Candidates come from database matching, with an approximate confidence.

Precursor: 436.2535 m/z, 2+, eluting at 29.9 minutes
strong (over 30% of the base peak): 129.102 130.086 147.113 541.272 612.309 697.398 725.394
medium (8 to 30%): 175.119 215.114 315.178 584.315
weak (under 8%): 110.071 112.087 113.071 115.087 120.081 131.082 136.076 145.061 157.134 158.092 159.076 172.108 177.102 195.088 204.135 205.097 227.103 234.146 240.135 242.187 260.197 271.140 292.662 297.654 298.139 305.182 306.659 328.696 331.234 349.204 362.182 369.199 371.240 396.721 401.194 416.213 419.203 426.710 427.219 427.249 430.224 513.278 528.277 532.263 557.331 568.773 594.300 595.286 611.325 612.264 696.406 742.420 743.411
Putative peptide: GTRPEAIK 98%
Calculated mass: 870.4923 Da
Error: +0.2 ppm
Backbone bonds with an ion: 5 of 7
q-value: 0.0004
Ions assigned: 147.113 y1 | 260.197 y2 | 331.234 y3 | 557.331 y5 | 159.076 b2 | 315.178 b3 | 541.272 b5 | 271.140 b5++ | 612.309 b6 | 306.659 b6++ | 725.394 b7 | 129.102 y1-H2O | 130.086 y1-NH3 | 242.187 y2-H2O | 696.406 y6-NH3 | 594.300 b6-H2O | 595.286 b6-NH3 | 297.654 b6-H2O++ | 131.082 a2 | 513.278 a5 | 584.315 a6 | 697.398 a7 | 427.249 precursor-H2O++ | 227.103 int. PE | 298.139 int. PEA | 112.087 Imm-R-NH3

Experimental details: Protein digestion was performed with trypsin. The instrument in this experiment was Orbitrap Exploris 480; ions were fragmented by HCD.